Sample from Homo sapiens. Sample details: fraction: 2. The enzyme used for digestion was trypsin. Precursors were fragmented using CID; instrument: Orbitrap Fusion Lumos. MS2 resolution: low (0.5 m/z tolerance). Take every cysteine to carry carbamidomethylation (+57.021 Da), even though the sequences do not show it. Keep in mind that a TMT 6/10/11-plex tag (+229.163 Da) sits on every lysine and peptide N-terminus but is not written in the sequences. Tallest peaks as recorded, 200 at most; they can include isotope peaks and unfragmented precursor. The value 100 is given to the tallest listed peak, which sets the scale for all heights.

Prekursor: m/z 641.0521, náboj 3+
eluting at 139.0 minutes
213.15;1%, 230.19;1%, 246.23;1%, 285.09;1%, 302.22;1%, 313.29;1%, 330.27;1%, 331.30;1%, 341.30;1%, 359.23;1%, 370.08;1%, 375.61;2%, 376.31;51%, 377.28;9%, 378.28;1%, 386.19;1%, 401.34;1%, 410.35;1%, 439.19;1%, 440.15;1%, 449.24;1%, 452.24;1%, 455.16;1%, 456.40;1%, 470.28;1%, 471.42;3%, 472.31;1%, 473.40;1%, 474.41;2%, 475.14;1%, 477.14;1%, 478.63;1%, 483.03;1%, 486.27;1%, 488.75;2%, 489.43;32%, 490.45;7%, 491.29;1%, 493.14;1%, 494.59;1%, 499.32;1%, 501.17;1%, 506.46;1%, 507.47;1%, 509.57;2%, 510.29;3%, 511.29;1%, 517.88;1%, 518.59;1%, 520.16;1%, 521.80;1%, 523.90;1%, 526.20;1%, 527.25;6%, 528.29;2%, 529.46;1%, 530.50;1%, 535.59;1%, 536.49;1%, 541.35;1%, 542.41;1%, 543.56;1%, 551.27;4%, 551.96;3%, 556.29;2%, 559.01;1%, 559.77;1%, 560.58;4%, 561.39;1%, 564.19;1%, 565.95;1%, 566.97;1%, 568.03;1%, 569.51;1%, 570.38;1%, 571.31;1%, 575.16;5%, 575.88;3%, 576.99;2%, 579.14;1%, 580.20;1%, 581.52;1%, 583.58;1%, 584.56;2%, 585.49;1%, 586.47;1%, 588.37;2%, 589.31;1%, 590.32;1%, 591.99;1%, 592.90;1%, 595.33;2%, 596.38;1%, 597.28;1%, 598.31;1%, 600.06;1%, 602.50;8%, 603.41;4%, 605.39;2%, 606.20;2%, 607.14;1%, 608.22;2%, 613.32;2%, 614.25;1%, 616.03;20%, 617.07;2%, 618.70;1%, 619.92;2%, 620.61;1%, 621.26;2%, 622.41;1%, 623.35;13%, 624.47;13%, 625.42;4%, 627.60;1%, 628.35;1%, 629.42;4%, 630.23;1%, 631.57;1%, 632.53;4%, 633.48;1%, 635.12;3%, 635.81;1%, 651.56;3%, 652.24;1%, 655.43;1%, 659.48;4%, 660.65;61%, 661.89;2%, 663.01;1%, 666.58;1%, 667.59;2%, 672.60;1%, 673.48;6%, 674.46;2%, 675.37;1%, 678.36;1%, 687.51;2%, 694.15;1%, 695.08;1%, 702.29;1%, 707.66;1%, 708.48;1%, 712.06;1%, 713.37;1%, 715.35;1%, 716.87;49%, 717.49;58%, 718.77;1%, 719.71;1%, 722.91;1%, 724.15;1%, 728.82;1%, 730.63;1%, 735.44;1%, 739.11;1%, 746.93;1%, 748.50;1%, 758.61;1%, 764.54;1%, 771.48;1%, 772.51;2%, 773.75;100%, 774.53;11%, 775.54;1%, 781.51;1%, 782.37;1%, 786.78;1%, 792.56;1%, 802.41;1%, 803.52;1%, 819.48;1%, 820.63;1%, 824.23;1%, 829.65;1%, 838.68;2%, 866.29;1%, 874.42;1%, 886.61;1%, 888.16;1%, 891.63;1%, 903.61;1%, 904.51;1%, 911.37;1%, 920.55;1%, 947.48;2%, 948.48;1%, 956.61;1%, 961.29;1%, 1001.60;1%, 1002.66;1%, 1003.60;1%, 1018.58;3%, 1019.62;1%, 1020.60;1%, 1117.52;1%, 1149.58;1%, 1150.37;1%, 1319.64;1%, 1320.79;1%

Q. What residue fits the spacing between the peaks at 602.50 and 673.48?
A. Taking the difference yields 70.98, in agreement with alanine (A), residue mass 71.04.

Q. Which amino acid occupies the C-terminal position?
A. Lysine, symbol K.

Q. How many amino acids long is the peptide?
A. Its length is 13 residues.

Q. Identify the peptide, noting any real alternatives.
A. LELYAQATEALLK
Confidence: very strong, 99%

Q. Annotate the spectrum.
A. y1 376.31; y1 13C 377.28; y2-H2O 471.42; b6++ 474.41; y2 489.43; y2 13C 490.45; b8++ 560.58; y3 602.50; y3 13C 603.41; b9-H2O++ 616.03; p-H2O+++ 635.12; b10-H2O++ 651.56; b10++ 660.65; y4 673.48; y4 13C 674.46; b11++ 716.87; b12++ 773.75; b7 1018.58; b7 13C 1019.62

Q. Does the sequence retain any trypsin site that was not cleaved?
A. No, none.

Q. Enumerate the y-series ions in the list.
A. y1, y2, y3 and y4.